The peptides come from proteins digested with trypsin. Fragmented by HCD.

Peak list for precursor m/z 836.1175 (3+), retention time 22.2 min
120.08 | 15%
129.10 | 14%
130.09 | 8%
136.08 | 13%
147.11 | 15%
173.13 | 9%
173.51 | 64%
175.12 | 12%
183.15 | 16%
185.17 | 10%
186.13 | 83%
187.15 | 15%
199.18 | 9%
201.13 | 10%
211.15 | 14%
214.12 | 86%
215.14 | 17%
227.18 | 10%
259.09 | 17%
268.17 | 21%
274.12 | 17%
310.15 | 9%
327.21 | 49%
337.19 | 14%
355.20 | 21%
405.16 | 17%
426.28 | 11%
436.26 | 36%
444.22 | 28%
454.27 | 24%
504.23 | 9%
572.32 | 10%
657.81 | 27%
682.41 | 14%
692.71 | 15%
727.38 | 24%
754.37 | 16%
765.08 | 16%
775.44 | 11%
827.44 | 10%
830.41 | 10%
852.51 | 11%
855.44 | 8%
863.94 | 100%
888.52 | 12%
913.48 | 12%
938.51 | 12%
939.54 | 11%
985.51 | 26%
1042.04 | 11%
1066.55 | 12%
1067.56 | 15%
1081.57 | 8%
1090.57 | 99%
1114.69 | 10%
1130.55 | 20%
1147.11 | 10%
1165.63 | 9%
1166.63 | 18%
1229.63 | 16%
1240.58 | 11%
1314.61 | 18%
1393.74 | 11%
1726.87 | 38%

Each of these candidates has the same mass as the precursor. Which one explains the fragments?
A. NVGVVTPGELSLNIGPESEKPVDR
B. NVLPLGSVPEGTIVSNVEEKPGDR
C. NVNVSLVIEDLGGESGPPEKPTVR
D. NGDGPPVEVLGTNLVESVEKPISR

Choose B, NVLPLGSVPEGTIVSNVEEKPGDR. Matched b and y fragment ions: 6 for A, 16 for B, 5 for C and 4 for D.

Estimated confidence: 99%
What each peak is: 863.94 (y16^2), 1090.57 (y21^2), 214.12 (b2), 186.13 (a2), 327.21 (b3), 1726.87 (y16), 444.22 (y4), 985.51 (y19^2), 727.38 (y21^3), 454.27 (int PLGSV), 355.20 (int EKP), 268.17 (int PLG), 1130.55 (y10), 1166.63 (b23^2), 259.09 (int EE), 215.14 (int TI), 183.15 (int LP-CO), 765.08 (y22^3), 1229.63 (y11), 187.15 (int TI-CO), 211.15 (int LP), 337.19 (int EKP-H2O), 913.48 (y17^2), 175.12 (y1), 1042.04 (y20^2), 830.41 (y7), 572.32 (y5), 1147.11 (y22^2), 1081.57 (y21-H2O^2)